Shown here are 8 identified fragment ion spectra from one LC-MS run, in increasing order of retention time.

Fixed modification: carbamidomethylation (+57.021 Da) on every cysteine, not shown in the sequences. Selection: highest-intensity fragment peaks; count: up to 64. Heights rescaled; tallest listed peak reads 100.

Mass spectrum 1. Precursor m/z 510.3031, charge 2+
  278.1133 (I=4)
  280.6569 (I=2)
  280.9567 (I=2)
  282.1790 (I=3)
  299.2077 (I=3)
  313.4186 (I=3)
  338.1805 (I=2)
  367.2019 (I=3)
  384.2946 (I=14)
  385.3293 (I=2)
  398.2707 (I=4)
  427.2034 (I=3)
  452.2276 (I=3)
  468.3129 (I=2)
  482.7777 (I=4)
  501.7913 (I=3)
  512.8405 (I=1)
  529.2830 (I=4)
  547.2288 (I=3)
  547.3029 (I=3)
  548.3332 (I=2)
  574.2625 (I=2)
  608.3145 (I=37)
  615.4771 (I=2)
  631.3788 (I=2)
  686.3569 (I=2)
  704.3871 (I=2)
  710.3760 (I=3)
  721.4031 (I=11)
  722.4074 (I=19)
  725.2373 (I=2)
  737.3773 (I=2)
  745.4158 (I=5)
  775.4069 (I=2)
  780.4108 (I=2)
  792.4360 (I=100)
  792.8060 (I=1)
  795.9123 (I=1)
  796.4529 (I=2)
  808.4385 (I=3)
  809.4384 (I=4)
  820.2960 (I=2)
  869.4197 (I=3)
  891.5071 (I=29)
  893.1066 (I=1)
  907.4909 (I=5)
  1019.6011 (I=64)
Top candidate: KVAIVGYNR, 0.99
Backbone bonds with an ion: 5 of 8 | Residues whose order the peaks leave open: V5-G6, Y7-R9
Peak assignments:
| m/z | ion |
|---|---|
| 278.11 | internal YN |
| 282.18 | b3-NH3 |
| 299.21 | b3 |
| 452.23 | y3 |
| 501.79 | precursor-NH3^2 |
| 608.31 | y5 |
| 721.40 | y6 |
| 775.41 | y7-NH3 |
| 792.44 | y7 |
| 891.51 | y8 |
| 1019.60 | precursor |

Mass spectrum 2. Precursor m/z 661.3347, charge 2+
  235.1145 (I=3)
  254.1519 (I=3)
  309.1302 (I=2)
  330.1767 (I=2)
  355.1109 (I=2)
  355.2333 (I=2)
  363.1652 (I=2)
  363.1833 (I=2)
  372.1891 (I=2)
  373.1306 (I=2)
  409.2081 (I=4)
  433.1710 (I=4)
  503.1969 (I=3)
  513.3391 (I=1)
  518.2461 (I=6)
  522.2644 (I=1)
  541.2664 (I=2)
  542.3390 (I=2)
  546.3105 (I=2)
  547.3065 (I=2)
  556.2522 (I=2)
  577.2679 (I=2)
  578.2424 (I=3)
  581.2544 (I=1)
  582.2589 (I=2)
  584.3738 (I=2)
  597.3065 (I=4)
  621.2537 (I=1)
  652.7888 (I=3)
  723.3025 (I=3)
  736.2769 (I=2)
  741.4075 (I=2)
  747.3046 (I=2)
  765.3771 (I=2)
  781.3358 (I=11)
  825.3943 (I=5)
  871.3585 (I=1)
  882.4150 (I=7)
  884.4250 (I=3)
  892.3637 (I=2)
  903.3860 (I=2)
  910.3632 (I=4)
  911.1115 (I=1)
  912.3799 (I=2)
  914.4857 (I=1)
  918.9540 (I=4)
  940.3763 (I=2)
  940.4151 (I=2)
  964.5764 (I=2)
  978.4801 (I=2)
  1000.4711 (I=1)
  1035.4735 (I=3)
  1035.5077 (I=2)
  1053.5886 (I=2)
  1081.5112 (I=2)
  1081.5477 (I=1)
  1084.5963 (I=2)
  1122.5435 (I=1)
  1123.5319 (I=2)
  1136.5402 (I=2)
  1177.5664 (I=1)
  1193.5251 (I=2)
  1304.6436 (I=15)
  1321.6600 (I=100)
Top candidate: KALVEAEGDFDK, 0.90
Backbone bonds with an ion: 5 of 11 | Residues whose order the peaks leave open: K1-A2, L3-V4, A6-E7, G8-D9, F10-K12
Peak assignments:
| m/z | ion |
|---|---|
| 409.21 | y3 |
| 522.26 | b10-NH3^2 |
| 581.25 | y5 |
| 741.41 | b7 |
| 781.34 | y7 |
| 892.36 | y8-H2O |
| 910.36 | y8 |
| 1122.54 | y10 |
| 1321.66 | precursor |

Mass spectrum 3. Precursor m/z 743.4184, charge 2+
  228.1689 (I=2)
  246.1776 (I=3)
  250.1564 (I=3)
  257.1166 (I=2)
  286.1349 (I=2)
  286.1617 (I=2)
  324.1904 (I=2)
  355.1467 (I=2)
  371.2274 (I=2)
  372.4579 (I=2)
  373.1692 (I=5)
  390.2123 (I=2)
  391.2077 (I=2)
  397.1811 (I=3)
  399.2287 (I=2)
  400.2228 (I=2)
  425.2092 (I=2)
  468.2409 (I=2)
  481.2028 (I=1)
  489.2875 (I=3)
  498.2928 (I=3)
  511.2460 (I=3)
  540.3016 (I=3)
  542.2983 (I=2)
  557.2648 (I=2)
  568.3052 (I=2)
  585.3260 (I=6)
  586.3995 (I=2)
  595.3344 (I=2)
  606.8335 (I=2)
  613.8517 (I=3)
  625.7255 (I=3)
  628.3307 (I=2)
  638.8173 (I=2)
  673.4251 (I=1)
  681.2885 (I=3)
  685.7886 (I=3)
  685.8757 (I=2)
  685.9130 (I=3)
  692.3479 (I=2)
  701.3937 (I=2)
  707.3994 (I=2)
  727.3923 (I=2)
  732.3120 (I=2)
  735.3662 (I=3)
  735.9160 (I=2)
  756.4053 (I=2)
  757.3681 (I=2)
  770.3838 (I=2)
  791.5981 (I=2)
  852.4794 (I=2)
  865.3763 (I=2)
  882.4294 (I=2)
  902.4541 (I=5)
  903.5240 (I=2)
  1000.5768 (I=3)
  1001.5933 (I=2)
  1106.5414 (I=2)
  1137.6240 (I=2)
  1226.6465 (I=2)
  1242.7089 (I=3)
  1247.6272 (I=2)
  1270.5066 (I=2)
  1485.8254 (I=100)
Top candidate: DKELVNNSLQVVK, 0.90
Backbone bonds with an ion: 8 of 12 | Residues whose order the peaks leave open: L9-V11, V12-K13
Peak assignments:
| m/z | ion |
|---|---|
| 228.17 | y2-H2O |
| 246.18 | y2 |
| 373.17 | b3 |
| 468.24 | b4-H2O |
| 568.31 | b5-NH3 |
| 585.33 | b5 |
| 586.40 | y5 |
| 673.43 | y6 |
| 685.91 | y12^2 |
| 882.43 | b8-H2O |
| 1000.58 | y9 |
| 1242.71 | y11 |
| 1485.83 | precursor |

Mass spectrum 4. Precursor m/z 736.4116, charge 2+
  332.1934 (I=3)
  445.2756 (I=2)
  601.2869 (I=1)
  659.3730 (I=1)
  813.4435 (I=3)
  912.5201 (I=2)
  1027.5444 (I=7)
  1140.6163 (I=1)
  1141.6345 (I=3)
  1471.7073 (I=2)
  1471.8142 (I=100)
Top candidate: ITDRDVIVDINAK, 0.90
Backbone bonds with an ion: 5 of 12 | Residues whose order the peaks leave open: I1-D5, V6-I7, N11-K13
Peak assignments:
| m/z | ion |
|---|---|
| 332.19 | y3 |
| 445.28 | y4 |
| 601.29 | b5 |
| 659.37 | y6 |
| 813.44 | b7 |
| 912.52 | b8 |
| 1027.54 | b9 |
| 1140.62 | b10 |
| 1471.81 | precursor |

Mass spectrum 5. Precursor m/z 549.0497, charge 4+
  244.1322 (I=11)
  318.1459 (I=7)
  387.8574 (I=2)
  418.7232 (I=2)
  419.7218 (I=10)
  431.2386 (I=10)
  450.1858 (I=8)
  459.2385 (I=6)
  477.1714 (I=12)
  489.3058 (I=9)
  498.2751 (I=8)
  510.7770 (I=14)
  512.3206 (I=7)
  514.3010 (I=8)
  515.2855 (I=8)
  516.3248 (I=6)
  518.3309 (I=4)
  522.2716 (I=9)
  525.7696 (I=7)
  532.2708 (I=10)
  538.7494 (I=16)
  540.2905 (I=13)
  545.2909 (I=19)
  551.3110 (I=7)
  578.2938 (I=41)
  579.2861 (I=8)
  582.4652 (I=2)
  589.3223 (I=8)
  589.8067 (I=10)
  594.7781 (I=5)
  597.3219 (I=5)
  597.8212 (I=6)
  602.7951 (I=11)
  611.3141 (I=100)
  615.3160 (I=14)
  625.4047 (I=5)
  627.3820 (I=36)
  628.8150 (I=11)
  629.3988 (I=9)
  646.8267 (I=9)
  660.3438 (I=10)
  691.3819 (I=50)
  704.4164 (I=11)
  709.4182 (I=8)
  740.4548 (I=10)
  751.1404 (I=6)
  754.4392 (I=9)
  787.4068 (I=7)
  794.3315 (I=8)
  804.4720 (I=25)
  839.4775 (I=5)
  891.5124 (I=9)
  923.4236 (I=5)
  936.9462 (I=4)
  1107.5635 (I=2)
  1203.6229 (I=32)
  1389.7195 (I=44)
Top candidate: KLGQVVEHESNPAILGM(+15.99)INK, 0.90
Backbone bonds with an ion: 9 of 19 | Residues whose order the peaks leave open: K1-V6, P12-A13, G16-K20
Peak assignments:
| m/z | ion |
|---|---|
| 244.13 | y2-NH3 |
| 318.15 | internal LGM(+15.99) |
| 510.78 | b9^2 |
| 514.30 | y5-CH4SO |
| 545.29 | b10-H2O^2 |
| 578.29 | y5 |
| 602.80 | b11-NH3^2 |
| 611.31 | b11^2 |
| 625.40 | b6 |
| 627.38 | y6-CH4SO |
| 691.38 | y6 |
| 754.44 | b7 |
| 804.47 | y7 |
| 891.51 | b8 |
| 1107.56 | b10 |
| 1203.62 | b11-H2O |
| 1389.72 | b13 |

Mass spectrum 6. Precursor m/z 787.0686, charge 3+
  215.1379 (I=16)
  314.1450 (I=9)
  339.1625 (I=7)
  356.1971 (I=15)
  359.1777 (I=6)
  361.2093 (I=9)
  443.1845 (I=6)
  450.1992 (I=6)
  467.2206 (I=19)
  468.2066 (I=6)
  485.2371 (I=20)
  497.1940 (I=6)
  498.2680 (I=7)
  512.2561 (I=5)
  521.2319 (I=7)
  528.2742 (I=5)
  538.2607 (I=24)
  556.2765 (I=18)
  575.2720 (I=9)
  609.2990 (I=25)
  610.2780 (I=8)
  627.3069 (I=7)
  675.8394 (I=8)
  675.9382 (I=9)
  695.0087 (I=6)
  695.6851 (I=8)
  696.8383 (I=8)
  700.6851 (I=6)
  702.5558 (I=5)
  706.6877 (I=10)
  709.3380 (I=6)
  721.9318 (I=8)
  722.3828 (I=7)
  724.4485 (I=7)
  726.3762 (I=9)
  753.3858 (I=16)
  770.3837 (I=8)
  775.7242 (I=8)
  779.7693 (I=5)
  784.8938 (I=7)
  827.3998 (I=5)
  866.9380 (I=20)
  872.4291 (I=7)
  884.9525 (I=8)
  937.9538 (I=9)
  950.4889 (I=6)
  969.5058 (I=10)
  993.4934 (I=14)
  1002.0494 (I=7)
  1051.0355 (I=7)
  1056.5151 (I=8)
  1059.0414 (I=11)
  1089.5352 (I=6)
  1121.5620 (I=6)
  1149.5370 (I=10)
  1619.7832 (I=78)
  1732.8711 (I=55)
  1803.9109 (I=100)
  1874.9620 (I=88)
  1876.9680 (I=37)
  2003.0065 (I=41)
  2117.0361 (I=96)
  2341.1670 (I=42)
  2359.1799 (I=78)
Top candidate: ELNQAAIDLGGKPEEAAQYDVK, 0.90
Backbone bonds with an ion: 8 of 21 | Residues whose order the peaks leave open: E1-L2, D8-K12, P13-Y19, D20-K22
Peak assignments:
| m/z | ion |
|---|---|
| 215.14 | a2 |
| 314.15 | internal NQA |
| 339.16 | b3-H2O |
| 361.21 | y3 |
| 467.22 | b4-H2O |
| 468.21 | b4-NH3 |
| 485.24 | b4 |
| 528.27 | a5 |
| 538.26 | b5-H2O |
| 556.28 | b5 |
| 575.27 | y10^2 |
| 609.30 | b6-H2O |
| 610.28 | b6-NH3 |
| 627.31 | b6 |
| 722.38 | b7-H2O |
| 866.94 | y16^2 |
| 950.49 | b9-H2O |
| 993.49 | y19-NH3^2 |
| 1059.04 | y20^2 |
| 1149.54 | y10 |
| 1619.78 | y15 |
| 1732.87 | y16 |
| 1803.91 | y17 |
| 1874.96 | y18 |
| 2003.01 | y19 |
| 2117.04 | y20 |
| 2359.18 | precursor |

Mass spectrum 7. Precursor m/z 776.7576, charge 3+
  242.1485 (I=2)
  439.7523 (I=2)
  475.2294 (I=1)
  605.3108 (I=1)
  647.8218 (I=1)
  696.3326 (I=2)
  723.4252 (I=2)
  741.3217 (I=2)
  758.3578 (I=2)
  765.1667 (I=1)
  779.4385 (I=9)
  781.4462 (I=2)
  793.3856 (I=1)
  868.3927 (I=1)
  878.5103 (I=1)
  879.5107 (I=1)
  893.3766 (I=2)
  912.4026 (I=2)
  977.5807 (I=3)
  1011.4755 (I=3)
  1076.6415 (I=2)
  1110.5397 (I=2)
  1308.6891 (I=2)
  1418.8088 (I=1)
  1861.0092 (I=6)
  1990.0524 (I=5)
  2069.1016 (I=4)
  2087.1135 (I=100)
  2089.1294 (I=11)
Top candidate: LQPESQNLNEVVVVGYGVQKK, 0.90
Backbone bonds with an ion: 8 of 20 | Residues whose order the peaks leave open: L1-Q2, S5-L8, N9-V11, G15-K21
Peak assignments:
| m/z | ion |
|---|---|
| 242.15 | b2 |
| 439.75 | y8^2 |
| 779.44 | y7 |
| 878.51 | y8 |
| 879.51 | y8 13C |
| 977.58 | y9 |
| 1076.64 | y10 |
| 1418.81 | y13 |
| 1861.01 | y17 |
| 1990.05 | y18 |
| 2069.10 | y19-H2O |
| 2087.11 | y19 |

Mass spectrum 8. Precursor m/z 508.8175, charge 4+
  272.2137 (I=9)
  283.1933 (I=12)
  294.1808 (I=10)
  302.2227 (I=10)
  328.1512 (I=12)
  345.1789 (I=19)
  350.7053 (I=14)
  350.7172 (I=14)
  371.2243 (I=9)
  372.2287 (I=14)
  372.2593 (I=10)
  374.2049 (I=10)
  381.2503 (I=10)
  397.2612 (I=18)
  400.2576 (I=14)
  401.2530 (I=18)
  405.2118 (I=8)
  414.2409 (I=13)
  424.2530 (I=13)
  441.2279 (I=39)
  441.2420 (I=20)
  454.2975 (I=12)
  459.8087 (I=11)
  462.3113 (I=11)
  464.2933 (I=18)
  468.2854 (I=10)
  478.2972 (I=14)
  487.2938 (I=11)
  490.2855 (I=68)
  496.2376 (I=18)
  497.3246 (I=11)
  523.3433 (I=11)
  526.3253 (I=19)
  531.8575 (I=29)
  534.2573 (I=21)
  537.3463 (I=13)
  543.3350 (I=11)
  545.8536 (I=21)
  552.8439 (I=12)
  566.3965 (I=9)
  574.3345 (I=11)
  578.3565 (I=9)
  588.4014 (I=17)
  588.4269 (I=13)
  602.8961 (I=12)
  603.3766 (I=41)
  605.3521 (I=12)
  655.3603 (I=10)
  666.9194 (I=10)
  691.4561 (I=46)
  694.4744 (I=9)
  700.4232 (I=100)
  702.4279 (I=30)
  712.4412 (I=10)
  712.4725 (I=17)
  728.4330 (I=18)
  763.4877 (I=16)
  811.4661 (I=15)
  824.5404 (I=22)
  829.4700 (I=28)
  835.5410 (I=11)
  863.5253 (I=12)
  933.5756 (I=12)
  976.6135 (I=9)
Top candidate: KVTAPVVKPAVIEPITEIK, 0.90
Backbone bonds with an ion: 7 of 18 | Residues whose order the peaks leave open: K1-A4, P5-K8, P9-V11, T16-K19
Peak assignments:
| m/z | ion |
|---|---|
| 350.72 | y6^2 |
| 371.22 | y3-H2O |
| 372.26 | a4 |
| 381.25 | internal PAVI |
| 400.26 | b4 |
| 490.29 | y4 |
| 537.35 | b11-NH3^2 |
| 545.85 | b11^2 |
| 603.38 | y5 |
| 605.35 | y11^2 |
| 666.92 | b13^2 |
| 700.42 | y6 |
| 811.47 | y7-H2O |
| 829.47 | y7 |

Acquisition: Species sampled: Flavobacterium johnsoniae. Digestion protease: trypsin. Instrument: timsTOF Pro.